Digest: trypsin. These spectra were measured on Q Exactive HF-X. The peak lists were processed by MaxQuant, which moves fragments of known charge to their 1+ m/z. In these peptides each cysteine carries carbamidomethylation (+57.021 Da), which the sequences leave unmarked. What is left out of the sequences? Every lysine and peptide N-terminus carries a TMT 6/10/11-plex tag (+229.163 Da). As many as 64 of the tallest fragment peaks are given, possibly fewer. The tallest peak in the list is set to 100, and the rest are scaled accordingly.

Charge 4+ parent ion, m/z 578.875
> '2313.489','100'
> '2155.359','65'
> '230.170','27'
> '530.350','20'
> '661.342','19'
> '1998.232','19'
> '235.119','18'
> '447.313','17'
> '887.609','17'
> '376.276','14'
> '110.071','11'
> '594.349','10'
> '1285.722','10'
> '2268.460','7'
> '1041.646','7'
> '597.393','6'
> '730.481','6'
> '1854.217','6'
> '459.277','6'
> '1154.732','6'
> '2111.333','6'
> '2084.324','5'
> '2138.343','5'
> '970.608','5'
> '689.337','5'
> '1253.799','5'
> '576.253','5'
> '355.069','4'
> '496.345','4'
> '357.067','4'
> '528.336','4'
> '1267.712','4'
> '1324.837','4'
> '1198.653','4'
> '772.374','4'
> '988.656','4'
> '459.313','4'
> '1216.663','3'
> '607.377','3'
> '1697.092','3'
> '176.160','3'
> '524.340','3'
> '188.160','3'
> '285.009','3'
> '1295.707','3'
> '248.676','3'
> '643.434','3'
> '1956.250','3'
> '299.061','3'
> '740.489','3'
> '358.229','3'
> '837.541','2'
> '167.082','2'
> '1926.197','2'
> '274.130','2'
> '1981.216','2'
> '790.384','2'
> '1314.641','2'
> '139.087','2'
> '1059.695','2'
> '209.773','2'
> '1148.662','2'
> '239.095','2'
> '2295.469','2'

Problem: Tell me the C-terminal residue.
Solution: Lysine [K].

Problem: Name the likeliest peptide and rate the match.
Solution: GATPGKALVATPGKK, probability 99%

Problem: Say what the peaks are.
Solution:
- 230.170: tag ion
- 530.350: y6^2
- 887.609: y4
- 376.276: y1
- 1041.646: b7
- 1854.217: y12
- 459.277: b3
- 1154.732: b8
- 970.608: b6
- 1253.799: b9
- 1324.837: b10
- 988.656: y5
- 358.229: b2
- 1059.695: y6

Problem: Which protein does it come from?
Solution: Nucleolin (NCL, P19338), residues 111 to 125.